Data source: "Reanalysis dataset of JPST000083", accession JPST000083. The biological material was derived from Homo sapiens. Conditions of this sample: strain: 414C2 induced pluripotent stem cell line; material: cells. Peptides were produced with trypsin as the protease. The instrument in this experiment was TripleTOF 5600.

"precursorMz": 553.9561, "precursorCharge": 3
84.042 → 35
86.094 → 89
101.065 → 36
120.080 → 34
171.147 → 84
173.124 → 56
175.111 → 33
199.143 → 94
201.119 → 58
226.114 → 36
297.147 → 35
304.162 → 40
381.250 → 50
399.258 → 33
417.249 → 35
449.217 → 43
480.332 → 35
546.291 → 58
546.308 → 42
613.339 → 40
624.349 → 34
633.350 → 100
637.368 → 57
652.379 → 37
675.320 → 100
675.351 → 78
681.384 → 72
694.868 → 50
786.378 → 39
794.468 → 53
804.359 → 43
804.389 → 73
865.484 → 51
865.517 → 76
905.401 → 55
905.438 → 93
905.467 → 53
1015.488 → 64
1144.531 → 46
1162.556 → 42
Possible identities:
1) VVVTVEQTEEELER (0.99)
PTMs: none
Molecular formula: C70H118N18O28
Theoretical neutral mass: 1658.8363 Da
Error: +6.1 ppm
Explained intensity: 40%
Bonds covered: 8 of 13
Source protein: Serine palmitoyltransferase 1 (SPTLC1, O15269)
Protein positions: 446-459
Annotation: 304.162 -> y2, 417.249 -> y3, 546.291 -> y4, 675.320 -> y5, 804.359 -> y6, 905.438 -> y7, 199.143 -> b2, 399.258 -> b4, 786.378 -> y6-H2O, 1015.488 -> y8-H2O, 1144.531 -> y9-H2O, 381.250 -> b4-H2O, 171.147 -> a2, 86.094 -> immonium L/I